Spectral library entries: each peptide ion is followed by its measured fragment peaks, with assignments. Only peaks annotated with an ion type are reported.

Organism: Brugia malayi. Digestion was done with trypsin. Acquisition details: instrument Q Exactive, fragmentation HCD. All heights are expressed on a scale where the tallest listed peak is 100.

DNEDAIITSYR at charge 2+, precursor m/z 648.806
102.055   9% <E immonium>
136.075   34% <Y immonium>
157.133   7% <int AI-CO>
158.092   16% <y1-NH3>
159.076   6% <int DA-CO>
175.119   30% <y1>
185.128   5% <int AI>
187.071   6% <int DA>
197.128   6% <int IT-H2O>
202.082   11% <a2>
212.066   16% <b2-H2O>
213.050   23% <b2-NH3>
215.139   5% <int IT>
223.107   20% <int SY-CO>
226.082   5% <int NE-H2O>
227.066   6% <int ED-H2O>
230.077   44% <b2>
244.092   6% <int NE>
245.076   8% <int ED>
251.102   6% <int SY>
298.103   4% <int EDA-H2O>
300.154   5% <int DAI>
316.113   6% <int EDA>
321.155   16% <y2-NH3>
338.181   8% <y2>
342.092   22% <b3-NH3>
359.119   13% <b3>
408.186   7% <y3-NH3>
425.213   18% <y3>
457.118   16% <b4-NH3>
474.147   9% <b4>
509.234   6% <y4-NH3>
526.261   52% <y4>
528.156   14% <b5-NH3>
545.182   16% <b5>
639.344   100% <y5>
641.237   5% <b6-NH3>
658.264   7% <b6>
752.427   50% <y6>
823.465   36% <y7>
938.492   35% <y8>
1067.535   16% <y9>
Reliability: 99%

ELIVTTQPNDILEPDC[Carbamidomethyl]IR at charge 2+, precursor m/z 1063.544
101.071   6% <Q immonium>
102.055   5% <a1>
158.092   5% <y1-NH3>
175.118   24% <y1>
183.112   8% <int VT-H2O>
184.108   5% <int PN-CO>
185.092   14% <int PD-CO>
185.164   10% <int IV-CO>
199.180   8% <int LI-CO>
201.123   15% <int VT>
203.102   6% <int TT>
212.102   12% <int PN>
213.086   11% <int PD>
213.159   7% <int IV>
215.138   74% <a2>
225.122   15% <b2-H2O>
227.175   6% <int LI>
230.077   5% <int ND>
230.113   7% <int TQ>
243.133   100% <b2>
288.202   6% <y2>
327.129   36% <int PND>
338.206   18% <b3-H2O>
356.217   44% <b3>
373.116   15% <int PDC[Carbamidomethyl]>
427.290   7% <a4>
437.273   5% <b4-H2O>
440.213   7% <int PNDI>
448.232   38% <y3>
455.285   12% <b4>
538.321   10% <b5-H2O>
556.332   8% <b5>
639.369   9% <b6-H2O>
643.284   6% <y5-NH3>
660.311   91% <y5>
767.426   7% <b7-H2O>
785.438   11% <b7>
789.353   21% <y6>
902.436   19% <y7>
1015.521   12% <y8>
1341.642   76% <y11>
1452.678   7% <y12-NH3>
1469.698   6% <y12>
1570.751   9% <y13>
1671.795   6% <y14>
1672.802   8% <y14 13C>
Reliability: 99%

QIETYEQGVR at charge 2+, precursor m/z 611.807
101.071   21% <a1>
102.055   44% <E immonium>
136.075   92% <Y immonium>
158.092   27% <y1-NH3>
175.118   99% <y1>
214.154   52% <a2>
224.138   18% <b2-H2O>
225.123   27% <b2-NH3>
242.149   37% <b2>
274.186   16% <y2>
331.207   26% <y3>
459.264   26% <y4>
588.308   44% <y5>
602.799   100% <precursor-H2O(2+)>
751.370   37% <y6>
852.419   49% <y7>
981.461   58% <y8>
Reliability: 99%

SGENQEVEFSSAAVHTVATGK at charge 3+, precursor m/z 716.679
102.055   75% <E immonium>
110.071   81% <H immonium>
117.066   26% <a2>
120.081   100% <F immonium>
129.102   38% <y1-H2O>
130.086   23% <y1-NH3>
145.061   46% <b2>
147.113   24% <y1>
159.076   16% <int SA>
183.113   27% <int TV-H2O>
186.123   14% <y2-H2O>
187.071   28% <int GE>
201.123   59% <int TV>
204.134   41% <y2>
226.082   53% <int EN-H2O>
229.118   38% <int EV>
230.113   14% <int SAA>
237.134   15% <int VH>
239.113   30% <int HT>
243.108   29% <int NQ>
244.092   19% <int EN>
246.108   17% <a3>
256.092   15% <b3-H2O>
274.103   35% <b3>
305.181   36% <y3>
371.119   15% <b4-NH3>
372.151   16% <int ENQ>
376.218   29% <y4>
388.145   28% <b4>
409.219   19% <int AVHT>
475.286   15% <y5>
499.177   23% <b5-NH3>
516.204   15% <b5>
564.803   18% <y12(2+)>
576.334   32% <y6>
628.220   16% <b6-NH3>
638.336   25% <y13(2+)>
693.853   15% <y14-H2O(2+)>
702.858   50% <y14(2+)>
711.004   31% <precursor-NH3(3+)>
713.393   45% <y7>
752.392   51% <y15(2+)>
812.461   23% <y8>
816.913   44% <y16(2+)>
872.433   13% <y17-NH3(2+)>
883.499   27% <y9>
937.965   19% <y18(2+)>
954.535   13% <y10>
1041.567   18% <y11>
1128.599   19% <y12>
Reliability: 99%